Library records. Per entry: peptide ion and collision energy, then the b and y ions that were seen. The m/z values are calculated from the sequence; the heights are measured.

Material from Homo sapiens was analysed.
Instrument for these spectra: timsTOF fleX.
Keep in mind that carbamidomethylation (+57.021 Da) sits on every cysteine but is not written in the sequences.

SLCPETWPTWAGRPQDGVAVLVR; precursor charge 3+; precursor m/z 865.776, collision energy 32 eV
[361.154,39] <b3>
[587.249,48] <b5>
[605.357,59] <y11^2>
[633.867,64] <y12^2>
[669.386,69] <y13^2>
[688.297,26] <b6>
[713.467,32] <y7>
[771.862,8] <b13^2>
[861.476,57] <y16^2>
[874.376,8] <b7>
[954.516,38] <y17^2>
[1005.039,83] <y18^2>
[1019.976,75] <b18^2>
[1069.561,100] <y19^2>
[1072.477,51] <b9>
[1118.087,81] <y20^2>
[1198.102,61] <y21^2>
[1209.706,25] <y11>
[1329.593,49] <b11>

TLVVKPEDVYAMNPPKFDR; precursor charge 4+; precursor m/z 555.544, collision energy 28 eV
[380.211,75] <y6^2>
[437.233,85] <y7^2>
[538.271,74] <y9^2>
[565.309,60] <y4>
[619.803,39] <y10^2>
[662.362,56] <y5>
[669.337,71] <y11^2>
[726.851,56] <y12^2>
[759.415,41] <y6>
[791.372,59] <y13^2>
[839.898,100] <y14^2>
[873.458,34] <y7>
[882.493,39] <b8>
[953.480,50] <y16^2>
[981.562,8] <b9>
[1004.498,21] <y8>
[1075.535,29] <y9>
[1238.599,37] <y10>
[1452.694,8] <y12>

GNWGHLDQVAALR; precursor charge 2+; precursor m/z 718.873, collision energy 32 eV
[430.277,92] <y4>
[552.231,65] <b5>
[657.404,29] <y6>
[665.315,70] <b6>
[772.431,30] <y7>
[780.342,100] <b7>
[885.515,67] <y8>
[1007.469,29] <b9>
[1022.574,52] <y9>
[1079.596,59] <y10>
[1265.675,67] <y11>

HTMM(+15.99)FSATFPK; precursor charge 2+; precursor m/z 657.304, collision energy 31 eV
[239.114,86] <b2>
[650.351,68] <y6>
[664.258,95] <b5>
[797.419,49] <y7>
[822.327,100] <b7>
[923.375,84] <b8>
[944.455,68] <y8>
[1070.443,82] <b9>
[1075.495,33] <y9>
[1176.543,40] <y10>

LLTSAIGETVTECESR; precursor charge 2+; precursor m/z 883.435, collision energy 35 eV
[486.292,96] <b5>
[551.224,100] <y4>
[785.440,18] <b8>
[981.431,39] <y8>
[1167.495,94] <y10>

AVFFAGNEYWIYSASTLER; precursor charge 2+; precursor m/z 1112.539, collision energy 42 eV
[465.250,83] <b4>
[518.293,74] <y4>
[536.287,54] <b5>
[593.308,22] <b6>
[605.325,57] <y5>
[676.362,73] <y6>
[707.351,57] <b7>
[763.394,29] <y7>
[836.394,48] <b8>
[926.458,66] <y8>
[999.457,73] <b9>
[1039.542,15] <y9>
[1185.536,13] <b10>
[1225.621,100] <y10>
[1298.620,26] <b11>
[1388.684,50] <y11>
[1461.684,56] <b12>
[1631.770,27] <y13>
[1688.792,43] <y14>

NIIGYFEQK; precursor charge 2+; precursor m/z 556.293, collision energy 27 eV
[228.134,19] <b2>
[275.171,28] <y2>
[341.218,33] <b3>
[398.240,16] <b4>
[404.214,9] <y3>
[551.282,11] <y4>
[561.303,12] <b5>
[714.346,11] <y5>
[771.367,100] <y6>
[884.451,91] <y7>
[965.473,2] <b8>
[997.535,12] <y8>

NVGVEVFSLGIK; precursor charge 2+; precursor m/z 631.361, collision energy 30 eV
[370.208,74] <b4>
[430.302,32] <y4>
[499.251,33] <b5>
[517.334,22] <y5>
[598.320,38] <b6>
[664.403,43] <y6>
[763.471,45] <y7>
[892.514,100] <y8>
[945.504,53] <b9>
[991.582,23] <y9>
[1002.525,35] <b10>
[1048.604,68] <y10>
[1115.609,34] <b11>
[1147.672,38] <y11>

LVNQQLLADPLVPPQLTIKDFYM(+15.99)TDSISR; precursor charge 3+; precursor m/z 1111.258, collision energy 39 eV
[696.404,40] <b6>
[809.488,56] <b7>
[880.525,46] <b8>
[995.552,71] <b9>
[1014.509,85] <y17^2>
[1135.509,79] <y9>
[1169.112,100] <y20^2>
[1205.689,21] <b11>
[1262.144,51] <y22^2>
[1304.757,12] <b12>

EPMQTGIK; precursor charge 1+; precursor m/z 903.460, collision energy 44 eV
[418.266,44] <y4>
[486.202,61] <b4>
[546.325,100] <y5>
[644.271,57] <b6>
[677.365,9] <y6>
[757.355,44] <b7>
[774.418,72] <y7>

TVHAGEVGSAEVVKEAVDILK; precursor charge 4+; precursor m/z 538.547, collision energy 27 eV
[373.281,34] <y3>
[466.241,5] <b5>
[488.308,21] <y4>
[507.813,66] <y9^2>
[557.348,30] <y10^2>
[595.283,100] <b6>
[621.869,5] <y11^2>
[657.387,65] <y12^2>
[658.413,39] <y6>
[700.903,34] <y13^2>
[729.414,81] <y14^2>
[751.373,17] <b8>
[778.948,34] <y15^2>
[787.456,25] <y7>
[838.405,26] <b9>
[915.551,25] <y8>
[1014.619,53] <y9>

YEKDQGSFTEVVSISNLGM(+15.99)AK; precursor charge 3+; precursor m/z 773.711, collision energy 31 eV
[422.207,48] <y4>
[425.229,91] <y8^2>
[632.334,49] <y12^2>
[642.791,55] <b11^2>
[649.334,38] <y6>
[664.294,38] <b5>
[692.325,69] <b12^2>
[735.841,36] <b13^2>
[736.366,100] <y7>
[792.383,54] <b14^2>
[835.899,52] <b15^2>
[849.450,29] <y8>
[936.482,73] <y9>
[949.463,6] <b17^2>
[949.962,37] <y18^2>
[977.973,59] <b18^2>
[1035.550,36] <y10>
[1056.463,41] <b9>
[1134.619,29] <y11>
[1185.506,41] <b10>